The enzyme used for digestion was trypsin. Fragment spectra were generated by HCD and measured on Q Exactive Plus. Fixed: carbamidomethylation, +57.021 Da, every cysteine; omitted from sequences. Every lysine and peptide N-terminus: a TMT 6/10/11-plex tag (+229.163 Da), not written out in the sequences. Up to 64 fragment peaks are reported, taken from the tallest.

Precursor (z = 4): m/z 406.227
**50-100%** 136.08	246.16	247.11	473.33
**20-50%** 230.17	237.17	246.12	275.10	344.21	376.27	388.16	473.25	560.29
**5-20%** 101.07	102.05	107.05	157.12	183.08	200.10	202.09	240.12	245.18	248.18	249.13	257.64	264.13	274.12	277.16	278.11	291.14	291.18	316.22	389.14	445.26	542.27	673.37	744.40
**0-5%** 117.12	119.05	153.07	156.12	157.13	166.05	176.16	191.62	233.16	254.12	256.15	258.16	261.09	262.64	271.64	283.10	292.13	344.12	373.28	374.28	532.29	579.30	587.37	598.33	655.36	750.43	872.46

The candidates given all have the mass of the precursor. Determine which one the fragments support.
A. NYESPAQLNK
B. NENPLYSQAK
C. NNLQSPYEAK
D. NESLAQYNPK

Option D, NESLAQYNPK. How many b and y ions match? 2 for A, 3 for B, 2 for C and 11 for D.

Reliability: 0.99
Interpreted peaks: 101.07 is imm Q | 102.05 is imm E | 136.08 is imm Y | 230.17 is intact tag | 237.17 is y2++ | 316.22 is a1 | 344.21 is b1 | 376.27 is y1 | 445.26 is a2 | 473.25 is b2 | 473.33 is y2 | 532.29 is a3 | 542.27 is b3-H2O | 560.29 is b3 | 587.37 is y3 | 655.36 is b4-H2O | 673.37 is b4 | 744.40 is b5 | 750.43 is y4 | 872.46 is b6